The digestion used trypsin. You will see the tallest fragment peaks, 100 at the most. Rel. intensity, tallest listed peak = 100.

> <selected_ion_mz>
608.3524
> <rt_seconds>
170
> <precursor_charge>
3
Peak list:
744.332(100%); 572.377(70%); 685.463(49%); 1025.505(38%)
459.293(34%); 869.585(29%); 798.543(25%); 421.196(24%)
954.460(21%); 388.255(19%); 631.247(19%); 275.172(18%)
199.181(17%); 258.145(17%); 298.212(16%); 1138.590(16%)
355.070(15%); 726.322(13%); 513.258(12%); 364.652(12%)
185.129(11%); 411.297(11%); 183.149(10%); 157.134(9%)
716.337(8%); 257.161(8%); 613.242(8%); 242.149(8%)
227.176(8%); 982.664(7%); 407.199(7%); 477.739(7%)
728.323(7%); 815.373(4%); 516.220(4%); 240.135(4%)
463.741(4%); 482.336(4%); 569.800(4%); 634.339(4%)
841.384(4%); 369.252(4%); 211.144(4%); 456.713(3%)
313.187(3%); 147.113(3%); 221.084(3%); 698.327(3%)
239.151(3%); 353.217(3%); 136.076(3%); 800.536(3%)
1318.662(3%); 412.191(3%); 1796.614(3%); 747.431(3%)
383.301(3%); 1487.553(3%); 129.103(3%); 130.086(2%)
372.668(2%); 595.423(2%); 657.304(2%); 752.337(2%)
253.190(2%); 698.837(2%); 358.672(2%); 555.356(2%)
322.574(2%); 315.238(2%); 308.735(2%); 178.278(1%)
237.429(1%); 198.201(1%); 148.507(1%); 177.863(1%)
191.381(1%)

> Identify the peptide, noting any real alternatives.
SGSHFDLPIALLIALQK - high, 99%

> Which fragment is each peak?
744.332 b7, 572.377 y5, 685.463 y6, 1025.505 b10, 459.293 y4, 869.585 y8, 798.543 y7, 421.196 b8(2+), 954.460 b9, 388.255 y3, 631.247 b6, 275.172 y2, 199.181 int. LL-28, 258.145 y2-17, 298.212 int. IAL, 1138.590 b11, 726.322 b7-18, 513.258 b10(2+), 185.129 int. IA, 411.297 int. IALL, 183.149 int. LP-28, 157.134 int. IA-28, 716.337 a7, 257.161 y2-18, 613.242 b6-18, 242.149 int. LQ, 227.176 int. LL, 982.664 y9, 477.739 b9(2+), 516.220 b5, 569.800 b11(2+), 841.384 b8, 211.144 int. LP, 313.187 int. ALQ, 147.113 y1, 412.191 b8-18(2+), 129.103 y1-18, 130.086 y1-17, 372.668 b7(2+), 555.356 y5-17

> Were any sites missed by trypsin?
It has none.